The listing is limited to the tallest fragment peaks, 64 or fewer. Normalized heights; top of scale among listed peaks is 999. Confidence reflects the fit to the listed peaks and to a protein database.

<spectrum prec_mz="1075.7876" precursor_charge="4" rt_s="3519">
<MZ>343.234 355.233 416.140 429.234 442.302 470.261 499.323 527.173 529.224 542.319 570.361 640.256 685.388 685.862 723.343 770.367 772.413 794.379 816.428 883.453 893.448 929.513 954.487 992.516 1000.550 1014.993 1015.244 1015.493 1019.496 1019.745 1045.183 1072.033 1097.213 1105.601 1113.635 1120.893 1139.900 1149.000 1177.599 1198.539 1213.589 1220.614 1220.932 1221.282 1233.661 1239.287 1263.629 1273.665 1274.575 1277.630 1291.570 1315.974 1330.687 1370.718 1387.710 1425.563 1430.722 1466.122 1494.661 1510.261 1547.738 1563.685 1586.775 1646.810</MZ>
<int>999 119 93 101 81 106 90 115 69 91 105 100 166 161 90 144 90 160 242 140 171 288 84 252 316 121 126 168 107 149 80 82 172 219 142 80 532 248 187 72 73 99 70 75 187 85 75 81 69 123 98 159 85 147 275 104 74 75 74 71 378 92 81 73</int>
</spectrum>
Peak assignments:
  355.233 b3
  416.140 internal QDN[+0.9840]G
  470.261 b4
  685.862 y12++
  723.343 y6
  770.367 b7
  794.379 y7
  883.453 b8
  893.448 y8
  992.516 y9
  1045.183 y28+++
  1097.213 y30+++
  1105.601 y10
  1120.893 y31+++
  1139.900 y32+++
  1177.599 y33+++
  1233.661 y11
  1239.287 y35+++
  1277.630 y36+++
  1315.974 y37+++
  1370.718 y12
  1430.722 y25++
Possible sequences:
  LLQDN[+0.9840]GQIGAGVDASPEVFGRDYNEALVHQIVVAYQAN[+0.9840]AR | more likely than not
  LLQDN[+0.9840]GQIGAGVDASPEVFGRDYNEALVHQIVVAYQ[+0.9840]ANAR | less likely
Positional isomers that this scan does not fully resolve.
From protein: Large ribosomal subunit protein uL4 (rplD, Q0K620); Protein positions: 5-44; Neutral mass: 4299.121 Da

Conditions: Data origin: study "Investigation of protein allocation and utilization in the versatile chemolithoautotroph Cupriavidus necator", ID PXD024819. The sample material stems from Cupriavidus necator H16. Experimental condition: strain: H16 (DSM 428); genome: GCA_000009285.2; material: whole cells; setting: chemostat steady state; medium: minimal medium, ammonium limitation (fructose carbon source); dilution rate: 0.25 per hour. The peptides come from proteins digested with trypsin. Spectra were recorded on Q Exactive HF using HCD fragmentation.